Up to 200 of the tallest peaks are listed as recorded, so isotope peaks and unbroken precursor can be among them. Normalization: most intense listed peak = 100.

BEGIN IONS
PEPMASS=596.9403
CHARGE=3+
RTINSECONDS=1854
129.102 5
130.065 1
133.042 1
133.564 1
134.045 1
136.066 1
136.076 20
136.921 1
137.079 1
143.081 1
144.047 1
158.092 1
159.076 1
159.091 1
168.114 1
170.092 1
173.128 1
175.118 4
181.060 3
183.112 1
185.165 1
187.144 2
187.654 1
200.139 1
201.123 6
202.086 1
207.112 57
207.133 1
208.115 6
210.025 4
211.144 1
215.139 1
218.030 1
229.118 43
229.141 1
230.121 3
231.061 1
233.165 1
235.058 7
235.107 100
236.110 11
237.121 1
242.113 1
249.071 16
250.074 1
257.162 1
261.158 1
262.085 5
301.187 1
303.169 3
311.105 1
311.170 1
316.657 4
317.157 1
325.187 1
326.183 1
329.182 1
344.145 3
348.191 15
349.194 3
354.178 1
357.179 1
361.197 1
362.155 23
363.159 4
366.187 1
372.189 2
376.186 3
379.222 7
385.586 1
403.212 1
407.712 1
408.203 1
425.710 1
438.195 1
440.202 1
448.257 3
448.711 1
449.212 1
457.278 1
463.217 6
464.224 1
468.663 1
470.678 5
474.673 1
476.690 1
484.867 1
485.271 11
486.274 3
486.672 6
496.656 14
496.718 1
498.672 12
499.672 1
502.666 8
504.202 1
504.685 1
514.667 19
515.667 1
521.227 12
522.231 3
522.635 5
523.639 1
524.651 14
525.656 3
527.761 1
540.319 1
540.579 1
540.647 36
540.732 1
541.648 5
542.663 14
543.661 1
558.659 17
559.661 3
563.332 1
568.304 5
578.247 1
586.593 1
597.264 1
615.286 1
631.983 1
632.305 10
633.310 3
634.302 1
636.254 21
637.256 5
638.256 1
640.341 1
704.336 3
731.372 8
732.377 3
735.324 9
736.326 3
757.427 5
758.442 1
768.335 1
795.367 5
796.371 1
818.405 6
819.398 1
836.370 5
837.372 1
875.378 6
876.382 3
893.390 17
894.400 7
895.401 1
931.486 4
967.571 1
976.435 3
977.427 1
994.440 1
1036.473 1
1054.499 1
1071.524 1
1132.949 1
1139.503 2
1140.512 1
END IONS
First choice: KGADIM[+15.9949]YTGTVDC[+57.0215]WR, 0.98
Elemental formula: C76H117N21O25S2
Matched intensity: 25%
Bond coverage: 12 of 14
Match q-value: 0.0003
Peak annotations: [(133.042, "imm C(cam)"), (136.076, "imm Y"), (137.079, "imm Y 13C"), (158.092, "y1-17"), (159.091, "imm W"), (168.114, "b2-18"), (175.118, "y1"), (257.162, "b3"), (316.657, "b6(2+)"), (317.157, "b6(2+) 13C"), (354.178, "b4-18"), (361.197, "y2"), (372.189, "b4"), (438.195, "y7-18(2+)"), (440.202, "b8-17(2+)"), (448.711, "b8(2+)"), (457.278, "a5"), (485.271, "b5"), (486.274, "b5 13C"), (504.202, "y3-17"), (521.227, "y3"), (522.231, "y3 13C"), (568.304, "b6-64"), (615.286, "b6-17"), (632.305, "b6"), (633.310, "b6 13C"), (636.254, "y4"), (637.256, "y4 13C"), (638.256, "y4 13C2"), (731.372, "b7-64"), (732.377, "b7-64 13C"), (735.324, "y5"), (736.326, "y5 13C"), (795.367, "b7"), (796.371, "b7 13C"), (836.370, "y6"), (837.372, "y6 13C"), (875.378, "y7-18"), (876.382, "y7-18 13C"), (893.390, "y7"), (894.400, "y7 13C"), (895.401, "y7 13C2"), (976.435, "y8-18"), (994.440, "y8"), (1036.473, "b10-18"), (1139.503, "y9-18"), (1140.512, "y9-18 13C")]

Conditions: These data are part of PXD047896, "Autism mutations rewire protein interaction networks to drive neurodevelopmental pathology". Sample: Homo sapiens. Recorded for this sample: method: Orbitrap Fusion Lumos, label-free. Cleavage enzyme: trypsin. The data were collected using HCD fragmentation.